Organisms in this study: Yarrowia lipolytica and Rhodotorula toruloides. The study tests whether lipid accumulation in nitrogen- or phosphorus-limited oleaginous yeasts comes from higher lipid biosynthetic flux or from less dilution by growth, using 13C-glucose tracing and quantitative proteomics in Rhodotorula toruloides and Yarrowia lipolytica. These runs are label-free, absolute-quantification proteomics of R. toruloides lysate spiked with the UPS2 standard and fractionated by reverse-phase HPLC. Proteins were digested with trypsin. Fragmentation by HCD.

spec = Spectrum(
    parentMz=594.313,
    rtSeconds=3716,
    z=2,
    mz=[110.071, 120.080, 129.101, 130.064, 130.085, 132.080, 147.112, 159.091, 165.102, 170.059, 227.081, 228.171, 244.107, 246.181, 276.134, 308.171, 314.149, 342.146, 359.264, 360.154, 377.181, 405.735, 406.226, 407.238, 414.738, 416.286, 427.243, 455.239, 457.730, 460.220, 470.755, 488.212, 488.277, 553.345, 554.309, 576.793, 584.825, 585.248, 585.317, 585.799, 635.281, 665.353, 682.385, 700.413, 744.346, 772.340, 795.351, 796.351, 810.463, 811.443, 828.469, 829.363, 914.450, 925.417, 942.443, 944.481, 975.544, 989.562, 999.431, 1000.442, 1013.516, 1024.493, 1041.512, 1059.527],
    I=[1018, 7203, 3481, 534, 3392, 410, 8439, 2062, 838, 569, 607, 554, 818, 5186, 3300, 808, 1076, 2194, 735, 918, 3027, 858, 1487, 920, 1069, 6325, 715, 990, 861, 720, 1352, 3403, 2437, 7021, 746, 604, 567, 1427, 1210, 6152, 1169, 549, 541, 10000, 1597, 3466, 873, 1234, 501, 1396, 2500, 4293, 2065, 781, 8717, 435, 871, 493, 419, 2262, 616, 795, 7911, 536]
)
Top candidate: (pyro)-QTFQFHGIVK 99%
Modified residues: cyclisation to pyroglutamate on the N-terminus; Calculated mass: 1186.6135 Da; Intensity explained: 84%; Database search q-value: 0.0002; Measured neutral mass: 1186.611 Da; Residues whose order the peaks leave open: Q1-T2
Interpreted peaks:
mz,ion
700.41,y6
942.44,b8
147.11,y1
1041.51,b9
120.08,F immonium
553.35,y5
416.29,y4
585.80,prec-NH3^2
246.18,y2
829.36,b7
129.10,y1-H2O
772.34,b6
488.21,b4
130.09,y1-NH3
276.13,internal FQ
377.18,internal TFQ
828.47,y7
488.28,y8^2
342.15,b3-H2O
914.45,a8
744.35,a6
406.23,y7-NH3^2
811.44,y7-NH3
635.28,b5
414.74,y7^2
110.07,H immonium
455.24,internal FHGI
407.24,internal HGIV
360.15,b3
975.54,y8
308.17,internal HGI
1024.49,b9-NH3
925.42,b8-NH3
359.26,y3
460.22,a4
1013.52,a9
228.17,y2-H2O